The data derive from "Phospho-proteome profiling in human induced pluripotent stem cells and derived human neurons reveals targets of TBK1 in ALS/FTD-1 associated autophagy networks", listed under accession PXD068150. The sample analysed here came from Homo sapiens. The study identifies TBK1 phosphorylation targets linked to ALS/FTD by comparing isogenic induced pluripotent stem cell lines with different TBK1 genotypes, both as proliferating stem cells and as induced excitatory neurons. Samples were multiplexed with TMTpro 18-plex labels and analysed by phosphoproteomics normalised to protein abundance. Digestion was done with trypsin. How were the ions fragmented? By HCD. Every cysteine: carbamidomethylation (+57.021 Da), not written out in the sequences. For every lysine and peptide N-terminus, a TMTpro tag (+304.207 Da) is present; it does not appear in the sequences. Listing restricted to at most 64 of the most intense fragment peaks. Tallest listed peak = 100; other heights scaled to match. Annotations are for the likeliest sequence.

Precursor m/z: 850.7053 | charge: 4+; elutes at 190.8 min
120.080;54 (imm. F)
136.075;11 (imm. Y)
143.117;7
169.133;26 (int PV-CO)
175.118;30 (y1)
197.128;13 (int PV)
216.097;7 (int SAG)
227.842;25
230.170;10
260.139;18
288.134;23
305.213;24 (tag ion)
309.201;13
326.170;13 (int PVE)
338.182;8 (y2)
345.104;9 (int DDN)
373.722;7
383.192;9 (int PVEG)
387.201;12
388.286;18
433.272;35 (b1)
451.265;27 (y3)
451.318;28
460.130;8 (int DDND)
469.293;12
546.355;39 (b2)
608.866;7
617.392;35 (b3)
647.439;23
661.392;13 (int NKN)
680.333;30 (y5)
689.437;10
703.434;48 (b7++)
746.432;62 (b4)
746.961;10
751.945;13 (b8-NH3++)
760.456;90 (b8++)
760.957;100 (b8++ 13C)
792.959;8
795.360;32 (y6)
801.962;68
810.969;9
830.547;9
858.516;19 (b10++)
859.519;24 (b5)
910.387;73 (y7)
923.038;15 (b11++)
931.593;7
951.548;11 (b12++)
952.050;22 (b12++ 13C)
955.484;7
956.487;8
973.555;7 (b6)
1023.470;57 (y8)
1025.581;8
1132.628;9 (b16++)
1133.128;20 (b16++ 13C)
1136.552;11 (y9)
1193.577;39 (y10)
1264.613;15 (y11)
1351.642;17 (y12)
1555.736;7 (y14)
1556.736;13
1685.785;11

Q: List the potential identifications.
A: QLAELNKNPVEGFSAGLIDDNDLYR (99%)

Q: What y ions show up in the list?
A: y1, y2, y3, y5, y6, y7, y8, y9, y10, y11, y12 and y14.

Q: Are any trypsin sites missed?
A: 1: after K7.

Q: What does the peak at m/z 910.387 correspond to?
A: m/z 910.387 is labelled y7, which refers to the last 7 residues (DDNDLYR), charge 1+.